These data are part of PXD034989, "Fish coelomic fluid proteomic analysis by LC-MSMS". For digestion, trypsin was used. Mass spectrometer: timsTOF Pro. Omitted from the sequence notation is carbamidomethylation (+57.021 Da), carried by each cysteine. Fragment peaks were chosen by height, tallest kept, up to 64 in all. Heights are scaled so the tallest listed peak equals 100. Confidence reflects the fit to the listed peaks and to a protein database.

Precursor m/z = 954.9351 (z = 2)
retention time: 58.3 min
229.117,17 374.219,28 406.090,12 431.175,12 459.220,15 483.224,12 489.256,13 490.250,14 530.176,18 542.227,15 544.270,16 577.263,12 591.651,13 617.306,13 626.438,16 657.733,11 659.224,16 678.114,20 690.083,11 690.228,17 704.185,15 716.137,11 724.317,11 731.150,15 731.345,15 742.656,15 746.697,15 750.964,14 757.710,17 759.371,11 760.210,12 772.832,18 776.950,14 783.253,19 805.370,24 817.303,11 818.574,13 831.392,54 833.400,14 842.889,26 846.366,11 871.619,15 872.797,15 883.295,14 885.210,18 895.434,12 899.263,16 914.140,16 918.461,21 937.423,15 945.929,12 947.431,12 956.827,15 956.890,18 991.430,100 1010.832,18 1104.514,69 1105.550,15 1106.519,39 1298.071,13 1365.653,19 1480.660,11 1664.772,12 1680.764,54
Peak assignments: 831.392 [y8], 991.430 [y9], 1104.514 [y10], 1480.660 [y13], 1680.764 [y15], 229.117 [b2], 544.270 [b5], 805.370 [b7], 918.461 [b8], 945.929 [parent-H2O²⁺]
Interpretation: EVVTDNFLCTGGQDPTR
Assignment confidence: 0.90
Next best: none found
Elemental formula: C79H125N23O30S
Monoisotopic mass: 1907.8683 Da
Error: -6.6 ppm
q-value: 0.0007
Measured neutral mass: 1907.856 Da